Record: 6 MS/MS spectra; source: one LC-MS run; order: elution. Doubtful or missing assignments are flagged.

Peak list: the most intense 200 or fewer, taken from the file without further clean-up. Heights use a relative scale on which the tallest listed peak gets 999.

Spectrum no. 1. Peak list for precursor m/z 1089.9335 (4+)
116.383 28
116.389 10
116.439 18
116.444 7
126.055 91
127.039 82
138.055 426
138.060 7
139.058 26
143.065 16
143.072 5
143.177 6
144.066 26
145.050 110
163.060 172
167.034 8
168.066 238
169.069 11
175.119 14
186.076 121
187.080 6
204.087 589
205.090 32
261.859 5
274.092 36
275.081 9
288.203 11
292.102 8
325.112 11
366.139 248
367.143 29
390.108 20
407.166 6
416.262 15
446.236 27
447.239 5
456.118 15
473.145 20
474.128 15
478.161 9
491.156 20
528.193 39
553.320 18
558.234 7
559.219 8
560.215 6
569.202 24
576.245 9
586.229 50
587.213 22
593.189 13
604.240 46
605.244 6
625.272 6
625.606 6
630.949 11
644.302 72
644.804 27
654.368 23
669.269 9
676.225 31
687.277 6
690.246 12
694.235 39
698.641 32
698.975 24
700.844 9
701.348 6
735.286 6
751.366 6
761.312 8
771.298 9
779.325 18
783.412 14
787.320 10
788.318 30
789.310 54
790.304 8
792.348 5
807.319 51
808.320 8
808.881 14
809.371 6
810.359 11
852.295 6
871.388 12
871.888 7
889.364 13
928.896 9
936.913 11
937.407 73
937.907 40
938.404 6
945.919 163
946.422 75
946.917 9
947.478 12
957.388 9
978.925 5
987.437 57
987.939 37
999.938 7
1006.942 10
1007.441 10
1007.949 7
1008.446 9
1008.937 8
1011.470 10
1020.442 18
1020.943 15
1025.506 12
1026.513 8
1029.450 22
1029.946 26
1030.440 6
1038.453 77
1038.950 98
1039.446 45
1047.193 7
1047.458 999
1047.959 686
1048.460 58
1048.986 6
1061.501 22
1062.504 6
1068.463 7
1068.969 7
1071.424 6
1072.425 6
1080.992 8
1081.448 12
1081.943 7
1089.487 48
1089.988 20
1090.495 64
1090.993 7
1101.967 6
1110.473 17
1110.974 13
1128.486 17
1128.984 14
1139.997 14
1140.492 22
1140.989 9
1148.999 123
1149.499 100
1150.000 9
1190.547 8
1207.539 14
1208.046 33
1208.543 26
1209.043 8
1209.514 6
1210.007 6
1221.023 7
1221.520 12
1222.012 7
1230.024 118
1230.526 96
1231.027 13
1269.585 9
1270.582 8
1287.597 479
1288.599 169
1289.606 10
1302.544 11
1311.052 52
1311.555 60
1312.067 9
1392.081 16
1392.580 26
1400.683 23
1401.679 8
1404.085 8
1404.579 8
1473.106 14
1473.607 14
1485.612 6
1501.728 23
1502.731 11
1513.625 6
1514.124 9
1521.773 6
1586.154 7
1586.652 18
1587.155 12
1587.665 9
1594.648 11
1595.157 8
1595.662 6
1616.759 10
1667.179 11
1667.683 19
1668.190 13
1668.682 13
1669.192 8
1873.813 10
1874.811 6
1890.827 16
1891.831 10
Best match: C(cam)NDTIPEDYETHQLR, glycosylated (about 2466 Da of glycan, composition uncertain) - 90%
Annotated peaks: 138.055 HexNAc fragment; 139.058 HexNAc fragment iso1; 144.066 HexNAc fragment; 168.066 HexNAc-2H2O; 169.069 HexNAc-2H2O iso1; 175.119 y1; 186.076 HexNAc-H2O; 187.080 HexNAc-H2O iso1; 204.087 HexNAc; 205.090 HexNAc iso1; 274.092 NeuAc-H2O; 288.203 y2; 366.139 HexHexNAc; 367.143 HexHexNAc iso1; 390.108 b3; 416.262 y3; 473.145 b4-H2O; 474.128 b4-NH3; 491.156 b4; 528.193 Hex2HexNAc; 553.320 y4; 576.245 a5; 586.229 b5-H2O; 587.213 b5-NH3; 604.240 b5; 605.244 b5 iso1; 630.949 Y0^3; 644.302 y10^2; 644.804 y10^2 iso1; 654.368 y5; 698.641 Y1^3; 698.975 Y1^3 iso1; 735.286 internal PEDYET; 783.412 y6; 808.881 y13^2; 945.919 Y0^2; 946.422 Y0^2 iso1; 946.917 Y0^2 iso2; 1047.458 Y1^2; 1047.959 Y1^2 iso1; 1048.460 Y1^2 iso2; 1061.501 y8; 1062.504 y8 iso1; 1148.999 Y2^2; 1149.499 Y2^2 iso1; 1150.000 Y2^2 iso2; 1230.024 Y3^2; 1230.526 Y3^2 iso1; 1231.027 Y3^2 iso2; 1287.597 y10; 1288.599 y10 iso1; 1289.606 y10 iso2; 1311.052 Y4^2; 1311.555 Y4^2 iso1; 1312.067 Y4^2 iso2; 1392.081 Y5^2; 1392.580 Y5^2 iso1; 1400.683 y11; 1401.679 y11 iso1; 1501.728 y12; 1502.731 y12 iso1; 1616.759 y13; 1890.827 Y0; 1891.831 Y0 iso1

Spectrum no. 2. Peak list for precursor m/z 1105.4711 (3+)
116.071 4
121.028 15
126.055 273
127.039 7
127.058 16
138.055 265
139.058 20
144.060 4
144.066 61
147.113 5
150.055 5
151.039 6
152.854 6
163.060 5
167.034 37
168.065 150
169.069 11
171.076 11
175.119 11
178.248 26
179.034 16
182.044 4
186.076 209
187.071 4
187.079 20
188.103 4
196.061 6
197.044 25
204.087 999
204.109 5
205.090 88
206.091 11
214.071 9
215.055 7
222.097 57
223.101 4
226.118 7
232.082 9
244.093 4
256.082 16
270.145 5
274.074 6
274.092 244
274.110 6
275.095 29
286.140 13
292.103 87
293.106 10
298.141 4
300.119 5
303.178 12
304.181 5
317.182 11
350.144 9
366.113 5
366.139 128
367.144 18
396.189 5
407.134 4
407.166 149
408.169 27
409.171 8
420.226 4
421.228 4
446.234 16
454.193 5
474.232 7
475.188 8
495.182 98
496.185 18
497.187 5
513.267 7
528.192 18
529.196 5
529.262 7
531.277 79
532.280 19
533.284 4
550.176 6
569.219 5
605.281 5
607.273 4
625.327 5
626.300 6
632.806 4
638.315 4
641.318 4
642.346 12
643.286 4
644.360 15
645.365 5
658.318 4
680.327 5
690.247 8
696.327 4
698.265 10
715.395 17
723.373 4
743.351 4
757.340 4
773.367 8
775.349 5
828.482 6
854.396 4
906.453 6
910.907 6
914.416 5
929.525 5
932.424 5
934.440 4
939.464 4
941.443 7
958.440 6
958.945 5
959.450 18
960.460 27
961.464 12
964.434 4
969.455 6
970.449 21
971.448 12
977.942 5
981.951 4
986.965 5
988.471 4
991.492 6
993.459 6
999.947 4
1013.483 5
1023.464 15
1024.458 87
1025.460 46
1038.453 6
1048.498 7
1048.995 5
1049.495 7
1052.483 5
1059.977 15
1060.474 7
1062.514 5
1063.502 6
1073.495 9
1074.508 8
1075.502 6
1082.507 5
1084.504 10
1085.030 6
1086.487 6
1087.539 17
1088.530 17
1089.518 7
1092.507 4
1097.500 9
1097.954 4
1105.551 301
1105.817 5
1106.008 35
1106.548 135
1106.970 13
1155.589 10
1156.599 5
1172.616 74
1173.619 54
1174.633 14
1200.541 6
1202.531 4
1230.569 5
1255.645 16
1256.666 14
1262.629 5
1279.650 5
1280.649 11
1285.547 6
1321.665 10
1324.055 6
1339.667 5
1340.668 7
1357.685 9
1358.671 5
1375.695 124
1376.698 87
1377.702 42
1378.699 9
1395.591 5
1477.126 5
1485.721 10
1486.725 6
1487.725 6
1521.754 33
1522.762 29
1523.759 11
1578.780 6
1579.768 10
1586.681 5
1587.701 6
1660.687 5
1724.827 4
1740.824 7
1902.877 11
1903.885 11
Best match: N(HexNAc6Hex3Fuc1NeuAc1)ETLALPAESK - 90%
Matched intensity: 56% | Protein: Target of Nesh-SH3 (ABI3BP, Q7Z7G0)
Annotated peaks: 138.055 HexNAc fragment; 139.058 HexNAc fragment iso1; 144.066 HexNAc fragment; 168.065 HexNAc-2H2O; 169.069 HexNAc-2H2O iso1; 186.076 HexNAc-H2O; 187.079 HexNAc-H2O iso1; 204.087 HexNAc; 205.090 HexNAc iso1; 206.091 HexNAc iso2; 274.092 NeuAc-H2O; 275.095 NeuAc-H2O iso1; 292.103 NeuAc; 293.106 NeuAc iso1; 298.141 internal PAE; 366.139 HexHexNAc; 367.144 HexHexNAc iso1; 528.192 Hex2HexNAc; 529.196 Hex2HexNAc iso1; 531.277 y5; 532.280 y5 iso1; 533.284 y5 iso2; 642.346 b6; 644.360 y6; 645.365 y6 iso1; 715.395 y7; 1172.616 Y0; 1173.619 Y0 iso1; 1174.633 Y0 iso2; 1375.695 Y1; 1376.698 Y1 iso1; 1377.702 Y1 iso2; 1378.699 Y1 iso3; 1521.754 Y1+Fuc; 1522.762 Y1+Fuc iso1; 1523.759 Y1+Fuc iso2; 1902.877 Y4; 1903.885 Y4 iso1

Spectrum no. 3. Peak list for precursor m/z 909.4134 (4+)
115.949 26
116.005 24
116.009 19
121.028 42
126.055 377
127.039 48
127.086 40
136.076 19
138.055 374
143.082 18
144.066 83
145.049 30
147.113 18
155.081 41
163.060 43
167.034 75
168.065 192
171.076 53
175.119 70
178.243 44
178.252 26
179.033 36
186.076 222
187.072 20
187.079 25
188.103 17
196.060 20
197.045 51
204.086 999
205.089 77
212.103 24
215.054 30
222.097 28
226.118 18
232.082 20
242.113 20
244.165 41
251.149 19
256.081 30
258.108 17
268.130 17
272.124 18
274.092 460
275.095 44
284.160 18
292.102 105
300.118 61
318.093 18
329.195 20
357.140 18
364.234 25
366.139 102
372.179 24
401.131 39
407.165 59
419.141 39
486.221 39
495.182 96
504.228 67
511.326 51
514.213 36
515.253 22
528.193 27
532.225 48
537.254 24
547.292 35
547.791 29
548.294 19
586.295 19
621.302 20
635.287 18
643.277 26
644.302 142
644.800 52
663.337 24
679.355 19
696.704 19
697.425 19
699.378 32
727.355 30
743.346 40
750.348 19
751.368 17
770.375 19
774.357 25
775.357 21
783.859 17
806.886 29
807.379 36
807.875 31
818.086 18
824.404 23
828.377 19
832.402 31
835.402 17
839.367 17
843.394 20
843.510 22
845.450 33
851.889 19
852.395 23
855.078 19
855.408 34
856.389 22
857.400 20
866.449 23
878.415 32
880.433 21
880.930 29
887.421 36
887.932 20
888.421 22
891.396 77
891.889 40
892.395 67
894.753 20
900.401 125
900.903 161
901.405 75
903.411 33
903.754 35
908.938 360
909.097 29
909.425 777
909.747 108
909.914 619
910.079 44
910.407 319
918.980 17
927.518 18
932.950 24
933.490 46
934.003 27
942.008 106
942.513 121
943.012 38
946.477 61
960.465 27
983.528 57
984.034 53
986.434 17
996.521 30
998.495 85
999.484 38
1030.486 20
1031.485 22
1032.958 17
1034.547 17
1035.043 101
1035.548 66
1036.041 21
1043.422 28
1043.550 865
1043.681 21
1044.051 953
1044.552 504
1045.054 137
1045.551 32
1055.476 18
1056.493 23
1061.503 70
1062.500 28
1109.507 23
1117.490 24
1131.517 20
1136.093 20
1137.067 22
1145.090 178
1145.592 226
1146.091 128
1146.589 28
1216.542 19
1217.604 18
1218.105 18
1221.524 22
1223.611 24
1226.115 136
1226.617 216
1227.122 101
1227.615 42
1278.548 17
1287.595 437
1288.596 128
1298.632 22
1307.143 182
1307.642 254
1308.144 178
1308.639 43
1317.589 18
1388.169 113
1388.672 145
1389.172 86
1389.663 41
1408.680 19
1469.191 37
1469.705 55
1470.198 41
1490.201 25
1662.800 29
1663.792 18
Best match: not identified

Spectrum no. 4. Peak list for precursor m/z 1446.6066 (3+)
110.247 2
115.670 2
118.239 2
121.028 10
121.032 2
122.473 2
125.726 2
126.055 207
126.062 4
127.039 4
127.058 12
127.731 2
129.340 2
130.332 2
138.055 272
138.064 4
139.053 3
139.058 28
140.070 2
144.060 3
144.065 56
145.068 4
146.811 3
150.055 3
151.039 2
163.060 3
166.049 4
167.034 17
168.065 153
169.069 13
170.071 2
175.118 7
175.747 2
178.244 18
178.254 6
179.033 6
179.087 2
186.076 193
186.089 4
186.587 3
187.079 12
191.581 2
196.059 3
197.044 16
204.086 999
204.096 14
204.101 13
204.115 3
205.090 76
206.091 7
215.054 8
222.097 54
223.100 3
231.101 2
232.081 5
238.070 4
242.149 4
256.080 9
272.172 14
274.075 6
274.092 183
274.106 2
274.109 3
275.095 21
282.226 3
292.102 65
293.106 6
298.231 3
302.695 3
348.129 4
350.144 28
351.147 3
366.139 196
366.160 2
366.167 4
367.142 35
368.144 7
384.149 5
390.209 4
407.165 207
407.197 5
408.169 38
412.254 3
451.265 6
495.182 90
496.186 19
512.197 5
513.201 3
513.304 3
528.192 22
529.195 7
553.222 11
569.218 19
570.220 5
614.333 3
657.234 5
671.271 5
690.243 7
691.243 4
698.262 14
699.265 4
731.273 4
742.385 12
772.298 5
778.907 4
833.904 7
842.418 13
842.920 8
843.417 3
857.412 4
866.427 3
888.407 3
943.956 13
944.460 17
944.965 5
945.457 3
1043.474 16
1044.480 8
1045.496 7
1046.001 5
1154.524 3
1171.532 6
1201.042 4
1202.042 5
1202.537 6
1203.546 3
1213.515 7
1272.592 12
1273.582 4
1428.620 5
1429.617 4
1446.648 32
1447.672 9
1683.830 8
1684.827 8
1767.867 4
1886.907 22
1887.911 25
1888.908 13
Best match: LAN(HexNAc7Hex4NeuAc2)LTQGEDQYYLR with an M+2 precursor - 90%
Matched intensity: 66% | Protein: Clusterin (CLU, P10909)
Annotated peaks: 138.055 HexNAc fragment; 139.058 HexNAc fragment iso1; 144.065 HexNAc fragment; 145.068 HexNAc fragment iso1; 168.065 HexNAc-2H2O; 169.069 HexNAc-2H2O iso1; 170.071 HexNAc-2H2O iso2; 186.076 HexNAc-H2O; 187.079 HexNAc-H2O iso1; 204.086 HexNAc; 274.092 NeuAc-H2O; 275.095 NeuAc-H2O iso1; 292.102 NeuAc; 293.106 NeuAc iso1; 366.139 HexHexNAc; 367.142 HexHexNAc iso1; 368.144 HexHexNAc iso2; 528.192 Hex2HexNAc; 529.195 Hex2HexNAc iso1; 570.220 internal DQYY; 742.385 y5; 842.418 Y0^2; 842.920 Y0^2 iso1; 843.417 Y0^2 iso2; 943.956 Y1^2; 944.460 Y1^2 iso1; 944.965 Y1^2 iso2; 1043.474 y8; 1044.480 y8 iso1; 1272.592 y10; 1886.907 Y1; 1887.911 Y1 iso1; 1888.908 Y1 iso2

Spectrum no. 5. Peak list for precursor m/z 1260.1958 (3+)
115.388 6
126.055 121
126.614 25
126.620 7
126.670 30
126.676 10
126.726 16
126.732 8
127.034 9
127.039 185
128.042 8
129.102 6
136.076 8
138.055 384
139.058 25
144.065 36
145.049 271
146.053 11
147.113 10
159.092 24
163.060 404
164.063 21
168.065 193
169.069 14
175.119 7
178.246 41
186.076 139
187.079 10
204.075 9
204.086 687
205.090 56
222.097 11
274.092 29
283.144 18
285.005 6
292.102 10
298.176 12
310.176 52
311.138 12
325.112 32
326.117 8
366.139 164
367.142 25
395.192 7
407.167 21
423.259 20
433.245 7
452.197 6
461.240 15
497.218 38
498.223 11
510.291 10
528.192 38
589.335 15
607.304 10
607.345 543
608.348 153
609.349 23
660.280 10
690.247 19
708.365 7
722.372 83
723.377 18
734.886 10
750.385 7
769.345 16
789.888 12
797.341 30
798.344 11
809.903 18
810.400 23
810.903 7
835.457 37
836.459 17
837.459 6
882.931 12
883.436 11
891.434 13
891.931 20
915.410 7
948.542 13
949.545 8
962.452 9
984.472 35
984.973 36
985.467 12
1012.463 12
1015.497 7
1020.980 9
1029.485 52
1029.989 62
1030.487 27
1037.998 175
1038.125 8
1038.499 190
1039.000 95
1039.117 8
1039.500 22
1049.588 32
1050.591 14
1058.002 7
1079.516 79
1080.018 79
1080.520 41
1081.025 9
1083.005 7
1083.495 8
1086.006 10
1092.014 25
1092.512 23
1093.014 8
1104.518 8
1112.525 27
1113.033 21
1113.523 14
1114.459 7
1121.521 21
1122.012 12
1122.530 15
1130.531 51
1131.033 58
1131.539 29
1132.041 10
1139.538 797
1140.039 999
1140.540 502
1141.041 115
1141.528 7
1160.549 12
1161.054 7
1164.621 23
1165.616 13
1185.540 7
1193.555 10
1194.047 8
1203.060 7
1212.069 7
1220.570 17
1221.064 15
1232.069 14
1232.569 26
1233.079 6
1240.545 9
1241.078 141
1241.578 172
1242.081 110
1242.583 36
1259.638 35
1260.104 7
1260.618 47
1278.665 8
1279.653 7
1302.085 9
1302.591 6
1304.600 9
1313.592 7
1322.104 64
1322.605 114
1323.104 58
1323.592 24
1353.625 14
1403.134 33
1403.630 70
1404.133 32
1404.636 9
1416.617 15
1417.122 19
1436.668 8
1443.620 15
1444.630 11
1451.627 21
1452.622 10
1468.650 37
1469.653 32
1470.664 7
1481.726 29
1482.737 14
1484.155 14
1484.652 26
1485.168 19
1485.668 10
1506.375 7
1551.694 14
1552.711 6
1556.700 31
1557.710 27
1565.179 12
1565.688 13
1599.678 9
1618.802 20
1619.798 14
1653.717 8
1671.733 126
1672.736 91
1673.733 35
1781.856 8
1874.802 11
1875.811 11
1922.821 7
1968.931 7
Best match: YFWYHNDTLLDPSLYK carrying about 1703 Da of N-glycan of unsettled composition, taking the precursor as the M+1 isotope peak - 90%
Annotated peaks: 129.102 y1-H2O; 138.055 HexNAc fragment; 139.058 HexNAc fragment iso1; 144.065 HexNAc fragment; 147.113 y1; 159.092 imm W; 168.065 HexNAc-2H2O; 169.069 HexNAc-2H2O iso1; 186.076 HexNAc-H2O; 187.079 HexNAc-H2O iso1; 204.086 HexNAc; 205.090 HexNAc iso1; 283.144 a2; 298.176 internal PSL; 310.176 y2; 311.138 b2; 366.139 HexHexNAc; 367.142 HexHexNAc iso1; 423.259 y3; 461.240 internal PSLY; 497.218 b3; 498.223 b3 iso1; 510.291 y4; 528.192 Hex2HexNAc; 589.335 y5-H2O; 607.345 y5; 608.348 y5 iso1; 609.349 y5 iso2; 660.280 b4; 722.372 y6; 723.377 y6 iso1; 769.345 a5; 789.888 y13^2; 797.341 b5; 798.344 b5 iso1; 835.457 y7; 836.459 y7 iso1; 837.459 y7 iso2; 882.931 y14^2; 883.436 y14^2 iso1; 948.542 y8; 949.545 y8 iso1; 1037.998 Y0^2; 1038.499 Y0^2 iso1; 1039.000 Y0^2 iso2; 1039.500 Y0^2 iso3; 1049.588 y9; 1050.591 y9 iso1; 1139.538 Y1^2; 1140.039 Y1^2 iso1; 1140.540 Y1^2 iso2; 1141.041 Y1^2 iso3; 1164.621 y10; 1165.616 y10 iso1; 1240.545 b9; 1241.078 Y2^2; 1241.578 Y2^2 iso1; 1242.081 Y2^2 iso2; 1242.583 Y2^2 iso3; 1278.665 y11; 1322.104 Y3^2; 1322.605 Y3^2 iso1; 1323.104 Y3^2 iso2; 1353.625 b10; 1403.134 Y4^2; 1403.630 Y4^2 iso1; 1404.133 Y4^2 iso2; 1404.636 Y4^2 iso3; 1451.627 b11-NH3; 1452.622 b11-NH3 iso1; 1468.650 b11; 1469.653 b11 iso1; 1470.664 b11 iso2; 1484.155 Y5^2; 1484.652 Y5^2 iso1

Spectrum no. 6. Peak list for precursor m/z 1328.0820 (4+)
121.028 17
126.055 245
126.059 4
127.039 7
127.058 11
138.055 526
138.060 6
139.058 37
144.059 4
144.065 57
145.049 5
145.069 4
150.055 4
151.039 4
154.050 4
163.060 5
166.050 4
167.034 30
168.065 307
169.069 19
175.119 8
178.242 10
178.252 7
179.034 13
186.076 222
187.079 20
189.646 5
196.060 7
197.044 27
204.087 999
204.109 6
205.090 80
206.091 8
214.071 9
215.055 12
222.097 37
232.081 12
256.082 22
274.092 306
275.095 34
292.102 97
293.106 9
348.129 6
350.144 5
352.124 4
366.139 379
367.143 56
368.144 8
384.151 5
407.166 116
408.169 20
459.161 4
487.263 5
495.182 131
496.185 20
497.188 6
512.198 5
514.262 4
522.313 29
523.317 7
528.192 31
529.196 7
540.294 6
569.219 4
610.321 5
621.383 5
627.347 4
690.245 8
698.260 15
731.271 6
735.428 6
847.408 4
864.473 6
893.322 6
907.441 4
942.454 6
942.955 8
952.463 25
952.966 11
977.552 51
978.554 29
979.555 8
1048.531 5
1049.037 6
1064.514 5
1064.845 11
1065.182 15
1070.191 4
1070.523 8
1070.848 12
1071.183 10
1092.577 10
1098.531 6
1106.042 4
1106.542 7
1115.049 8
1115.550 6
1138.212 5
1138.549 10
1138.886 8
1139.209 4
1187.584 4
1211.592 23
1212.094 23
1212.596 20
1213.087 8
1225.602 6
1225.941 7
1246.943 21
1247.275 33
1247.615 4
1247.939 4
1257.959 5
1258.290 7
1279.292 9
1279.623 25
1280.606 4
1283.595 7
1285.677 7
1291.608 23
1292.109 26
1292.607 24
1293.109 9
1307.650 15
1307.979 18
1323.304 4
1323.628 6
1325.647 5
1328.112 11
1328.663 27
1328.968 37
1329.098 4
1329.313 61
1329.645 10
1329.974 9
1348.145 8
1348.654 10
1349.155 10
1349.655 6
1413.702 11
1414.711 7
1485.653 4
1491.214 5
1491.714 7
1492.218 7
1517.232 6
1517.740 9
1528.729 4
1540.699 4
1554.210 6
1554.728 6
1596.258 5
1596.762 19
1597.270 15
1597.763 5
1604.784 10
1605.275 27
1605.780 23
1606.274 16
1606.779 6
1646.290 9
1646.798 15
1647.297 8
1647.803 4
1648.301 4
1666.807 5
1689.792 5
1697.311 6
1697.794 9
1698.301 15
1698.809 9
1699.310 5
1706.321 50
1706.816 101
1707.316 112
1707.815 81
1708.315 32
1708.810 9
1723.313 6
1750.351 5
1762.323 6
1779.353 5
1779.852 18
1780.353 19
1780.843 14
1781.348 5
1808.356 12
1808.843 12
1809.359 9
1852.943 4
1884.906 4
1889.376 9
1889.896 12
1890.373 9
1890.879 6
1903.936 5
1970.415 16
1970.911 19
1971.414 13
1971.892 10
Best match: not identified

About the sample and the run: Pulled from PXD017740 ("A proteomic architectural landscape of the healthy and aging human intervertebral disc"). Organism: Homo sapiens. Spatial proteomics of human lumbar intervertebral discs from a young and an aged cadaver, sampling 11 locations (outer and inner annulus fibrosus, nucleus pulposus and transition zone) across three disc levels to build a reference proteome and describe age-related changes. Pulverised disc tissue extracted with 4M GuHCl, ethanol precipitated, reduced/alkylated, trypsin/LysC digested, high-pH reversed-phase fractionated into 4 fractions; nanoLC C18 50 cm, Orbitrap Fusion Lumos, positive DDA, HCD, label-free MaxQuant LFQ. Sample conditions: material: intervertebral disc; extract: 4M guanidine hydrochloride extract, tryptic peptides; fraction: high pH reversed-phase fraction 2. Enzyme used for proteolysis: trypsin. Run on Orbitrap Fusion Lumos, fragmented with HCD.